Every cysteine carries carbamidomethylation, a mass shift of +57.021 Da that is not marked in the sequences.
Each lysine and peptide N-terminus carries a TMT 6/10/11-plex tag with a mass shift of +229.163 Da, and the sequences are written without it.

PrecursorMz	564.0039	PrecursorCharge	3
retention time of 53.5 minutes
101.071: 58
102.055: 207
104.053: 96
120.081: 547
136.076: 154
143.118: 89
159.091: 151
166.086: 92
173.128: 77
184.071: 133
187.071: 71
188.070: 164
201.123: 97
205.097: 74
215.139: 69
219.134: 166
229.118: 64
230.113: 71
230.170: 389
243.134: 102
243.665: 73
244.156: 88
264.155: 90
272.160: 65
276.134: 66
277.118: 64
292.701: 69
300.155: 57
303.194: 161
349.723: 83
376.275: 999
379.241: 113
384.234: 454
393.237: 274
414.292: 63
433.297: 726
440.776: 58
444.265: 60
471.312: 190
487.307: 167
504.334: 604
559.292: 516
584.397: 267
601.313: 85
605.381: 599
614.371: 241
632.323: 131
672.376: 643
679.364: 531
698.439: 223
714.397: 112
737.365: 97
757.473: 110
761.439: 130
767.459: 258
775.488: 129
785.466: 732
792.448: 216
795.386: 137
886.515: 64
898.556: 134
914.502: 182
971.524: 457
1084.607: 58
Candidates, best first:
1. AIGINSLLDMGK, probability 0.99
Mods: only the fixed ones
Share of listed intensity explained: 37%
Bonds covered: 9 of 11
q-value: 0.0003
Peaks accounted for:
m/z 376.275: y1
m/z 785.466: b6
m/z 433.297: y2
m/z 679.364: y4
m/z 230.170: cleaved tag
m/z 584.397: b4
m/z 767.459: b6-H2O
m/z 698.439: b5
m/z 792.448: y5
m/z 471.312: b3
m/z 898.556: b7
m/z 757.473: a6
m/z 104.053: immonium M
m/z 414.292: b2
m/z 444.265: y6-H2O++

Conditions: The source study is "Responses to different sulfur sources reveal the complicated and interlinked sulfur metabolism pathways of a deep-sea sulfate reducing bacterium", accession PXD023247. This one is from Oceanidesulfovibrio marinus. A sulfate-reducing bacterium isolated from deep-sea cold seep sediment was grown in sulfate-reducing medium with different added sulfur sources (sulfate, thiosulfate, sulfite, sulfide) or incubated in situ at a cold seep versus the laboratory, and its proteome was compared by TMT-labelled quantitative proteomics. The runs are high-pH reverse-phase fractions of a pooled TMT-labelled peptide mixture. Conditions of this sample: run type: fraction series; strain: CS1; material: cells. Enzymatic digestion was performed using trypsin. Instrument used: Q Exactive Plus. Fragmentation used: HCD.